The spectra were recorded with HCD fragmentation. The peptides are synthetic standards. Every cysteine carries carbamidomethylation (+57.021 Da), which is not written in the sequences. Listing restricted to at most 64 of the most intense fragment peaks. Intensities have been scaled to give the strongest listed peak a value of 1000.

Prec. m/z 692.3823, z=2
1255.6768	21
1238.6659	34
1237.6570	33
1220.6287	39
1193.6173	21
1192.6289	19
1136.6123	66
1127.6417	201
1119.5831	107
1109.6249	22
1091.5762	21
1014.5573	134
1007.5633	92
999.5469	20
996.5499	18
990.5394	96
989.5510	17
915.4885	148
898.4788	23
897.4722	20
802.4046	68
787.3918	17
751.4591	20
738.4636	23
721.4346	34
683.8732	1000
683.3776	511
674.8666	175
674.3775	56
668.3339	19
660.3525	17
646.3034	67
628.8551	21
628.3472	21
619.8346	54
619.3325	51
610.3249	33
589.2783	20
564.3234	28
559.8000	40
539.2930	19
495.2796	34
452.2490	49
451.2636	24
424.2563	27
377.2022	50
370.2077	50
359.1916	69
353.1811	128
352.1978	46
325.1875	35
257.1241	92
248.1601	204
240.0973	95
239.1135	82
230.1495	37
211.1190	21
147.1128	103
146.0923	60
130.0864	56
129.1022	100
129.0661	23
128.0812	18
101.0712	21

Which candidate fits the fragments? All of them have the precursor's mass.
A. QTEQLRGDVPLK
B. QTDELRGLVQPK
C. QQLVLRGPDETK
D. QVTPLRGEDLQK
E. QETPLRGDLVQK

Choose C, QQLVLRGPDETK.

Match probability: 99%
Interpreted peaks:
a1+: 101.0712
y1-H2O+: 129.1022
y1-NH3+: 130.0864
y1+: 147.1128
y2-H2O+: 230.1495
b2-H2O+: 239.1135
b2-NH3+: 240.0973
y2+: 248.1601
b2+: 257.1241
b3-H2O+: 352.1978
b3-NH3+: 353.1811
y3-H2O+: 359.1916
b3+: 370.2077
y3+: 377.2022
b4-H2O+: 451.2636
b4-NH3+: 452.2490
b9-H2O++: 495.2796
b10-H2O++: 559.8000
y10++: 564.3234
y5+: 589.2783
b11-H2O++: 610.3249
b11++: 619.3325
y11-NH3++: 619.8346
y11++: 628.3472
y6+: 646.3034
p-H2O++: 683.3776
p-NH3++: 683.8732
b6-NH3+: 721.4346
b6+: 738.4636
y7+: 802.4046
y8-H2O+: 897.4722
y8+: 915.4885
b9-H2O+: 989.5510
b9-NH3+: 990.5394
y9-H2O+: 996.5499
b9+: 1007.5633
y9+: 1014.5573
y10-H2O+: 1109.6249
b10-NH3+: 1119.5831
y10+: 1127.6417
b10+: 1136.6123
b11-NH3+: 1220.6287
b11+: 1237.6570
y11-NH3+: 1238.6659